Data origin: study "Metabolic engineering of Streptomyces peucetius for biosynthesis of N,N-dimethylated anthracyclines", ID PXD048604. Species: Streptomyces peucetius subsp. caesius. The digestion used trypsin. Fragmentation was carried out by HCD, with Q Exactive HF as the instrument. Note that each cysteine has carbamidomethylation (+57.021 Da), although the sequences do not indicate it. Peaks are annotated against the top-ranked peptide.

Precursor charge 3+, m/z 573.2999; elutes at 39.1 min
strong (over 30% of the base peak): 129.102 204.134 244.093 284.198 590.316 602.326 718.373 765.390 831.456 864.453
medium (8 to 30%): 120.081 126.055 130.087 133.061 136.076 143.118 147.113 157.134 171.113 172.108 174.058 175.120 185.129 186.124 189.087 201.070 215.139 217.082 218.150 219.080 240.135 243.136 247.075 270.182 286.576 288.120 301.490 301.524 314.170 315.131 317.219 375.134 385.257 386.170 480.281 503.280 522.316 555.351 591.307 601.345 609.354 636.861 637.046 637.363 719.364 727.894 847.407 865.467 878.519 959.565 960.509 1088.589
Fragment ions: 147.113 [y1 +K] | 204.134 [y2 +G] | 317.219 [y3 +L] | 503.280 [y5 +GE] | 590.316 [y6 +S] | 718.373 [y7 +Q] | 831.456 [y8 +L] | 959.565 [y9 +K] | 480.281 [y9^2] | 1088.589 [y10 +E] | 601.345 [y11^2 +L] | 636.861 [y12^2 +A] | 247.075 [b2 +MD] | 375.134 [b3 +Q] | 129.102 [y1-H2O] | 130.087 [y1-NH3] | 186.124 [y2-H2O] | 243.136 [y5-H2O^2] | 727.894 [y14-NH3^2] | 219.080 [a2] | 314.170 [internal-ALE] | 315.131 [internal-DQA] | 386.170 [internal-DQAA] | 637.363 [y12^2+i]
Hits:
* MDQAALEKLQSGELGK, 99%
Chemical formula: C72H124N20O26S
Calculated mass: 1716.8716 Da
Precursor mass error: +3.6 ppm
Bond coverage: 13 of 15
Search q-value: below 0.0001
Order not fixed by the main ion series: M1-D2, G12-E13
Apparently also in the isolation window: SEAVVQQVLDKHPIR, charge 3, m/z 573.66; its peaks: 175.120 [y1] | 217.082 [b2] | 288.120 [b3] | 385.257 [y3] | 522.316 [y4] | 878.519 [y7]